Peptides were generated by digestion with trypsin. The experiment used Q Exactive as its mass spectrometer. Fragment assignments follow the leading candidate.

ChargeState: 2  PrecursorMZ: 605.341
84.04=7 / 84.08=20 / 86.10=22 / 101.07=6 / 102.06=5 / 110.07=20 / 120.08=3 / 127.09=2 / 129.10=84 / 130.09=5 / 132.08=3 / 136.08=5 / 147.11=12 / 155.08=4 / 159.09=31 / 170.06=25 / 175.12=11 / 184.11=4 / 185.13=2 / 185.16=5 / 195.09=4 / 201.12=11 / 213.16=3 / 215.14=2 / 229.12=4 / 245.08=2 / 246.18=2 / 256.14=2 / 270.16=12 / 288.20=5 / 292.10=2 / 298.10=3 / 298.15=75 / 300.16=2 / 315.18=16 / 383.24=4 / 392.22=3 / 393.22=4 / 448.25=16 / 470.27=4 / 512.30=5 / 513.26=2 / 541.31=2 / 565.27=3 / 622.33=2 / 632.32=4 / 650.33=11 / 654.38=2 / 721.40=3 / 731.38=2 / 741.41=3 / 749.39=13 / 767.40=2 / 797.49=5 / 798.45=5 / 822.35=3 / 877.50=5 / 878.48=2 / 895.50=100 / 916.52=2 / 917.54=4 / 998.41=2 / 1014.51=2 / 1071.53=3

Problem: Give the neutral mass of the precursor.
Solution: The neutral mass is 1208.667 Da, from (m/z − 1.00728) × 2.

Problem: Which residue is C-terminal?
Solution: Lysine [K].

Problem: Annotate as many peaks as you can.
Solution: {"147.11": "y1 +K", "246.18": "y2 +V", "383.24": "y3 +H", "470.27": "y4 +S", "541.31": "y5 +A", "654.38": "y6 +L", "741.41": "y7 +S", "798.45": "y8 +G", "895.50": "y9 +P", "448.25": "y9++", "512.30": "y10++ +K", "315.18": "b2 +WK", "129.10": "y1-H2O", "130.09": "y1-NH3", "877.50": "y9-H2O", "878.48": "y9-NH3", "298.15": "b2-NH3", "127.09": "int. PG-CO", "155.08": "int. PG", "185.13": "int. LA", "201.12": "int. SL", "513.26": "int. PGSLAS", "84.08": "imm(K-NH3)", "86.10": "imm(L/I)", "110.07": "imm(H)", "159.09": "imm(W)"}

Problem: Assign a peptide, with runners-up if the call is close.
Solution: WKPGSLASHVK
Confidence: 99%
Could also be: none close

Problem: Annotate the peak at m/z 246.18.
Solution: That peak, m/z 246.18, is y2: the last 2 residues (VK), charge 1+.

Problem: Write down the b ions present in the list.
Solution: b2.

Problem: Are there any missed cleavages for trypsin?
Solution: It has none.